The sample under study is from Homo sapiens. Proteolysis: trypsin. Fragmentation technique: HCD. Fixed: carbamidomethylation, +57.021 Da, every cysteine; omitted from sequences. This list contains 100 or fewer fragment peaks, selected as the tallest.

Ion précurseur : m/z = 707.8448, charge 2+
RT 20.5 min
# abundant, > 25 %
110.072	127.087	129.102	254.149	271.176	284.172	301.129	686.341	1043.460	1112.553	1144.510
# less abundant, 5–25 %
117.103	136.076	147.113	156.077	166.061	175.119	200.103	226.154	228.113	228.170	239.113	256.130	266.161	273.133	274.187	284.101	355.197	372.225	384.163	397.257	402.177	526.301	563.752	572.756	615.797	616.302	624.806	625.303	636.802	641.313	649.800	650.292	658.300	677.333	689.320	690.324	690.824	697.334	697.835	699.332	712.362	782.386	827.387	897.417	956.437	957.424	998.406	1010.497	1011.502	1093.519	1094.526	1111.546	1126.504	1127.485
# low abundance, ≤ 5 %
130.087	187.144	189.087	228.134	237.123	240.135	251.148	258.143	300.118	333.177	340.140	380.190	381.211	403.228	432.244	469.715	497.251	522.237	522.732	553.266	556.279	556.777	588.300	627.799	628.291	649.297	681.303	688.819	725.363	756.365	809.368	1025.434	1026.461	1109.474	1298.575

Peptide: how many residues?
The peptide is 12 residues long.

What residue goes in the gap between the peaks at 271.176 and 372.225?
The residue matching the gap of 101.049 is threonine (T), residue mass 101.048.

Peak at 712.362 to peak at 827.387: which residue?
The gap is 115.025, which matches aspartate (D), residue mass 115.027.

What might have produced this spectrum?
[+43.0058]-VKTSEDADELHK
Probability correct: 99%
Other candidates: n/a

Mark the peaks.
110.072  immonium H
129.102  y1-H2O
130.087  y1-NH3
147.113  y1
254.149  b2-NH3
266.161  y2-H2O
271.176  b2
284.172  y2
355.197  b3-NH3
372.225  b3
380.190  int. ELH
397.257  y3
469.715  y8-H2O++
522.237  y9++
526.301  y4
563.752  y10-H2O++
572.756  y10++
588.300  b5
627.799  y11-H2O++
628.291  y11-NH3++
636.802  y11++
641.313  y5
699.332  precursor-NH3++
712.362  y6
756.365  b7-H2O
809.368  y7-H2O
827.387  y7
956.437  y8
1025.434  y9-H2O
1043.460  y9
1126.504  y10-H2O
1127.485  y10-NH3
1144.510  y10

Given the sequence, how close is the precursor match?
The theoretical value, m/z 707.8441, yields a relative error of +1.0 ppm.

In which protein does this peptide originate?
Nuclear pore complex protein Nup50 (NUP50, Q9UKX7), residues 449 to 460.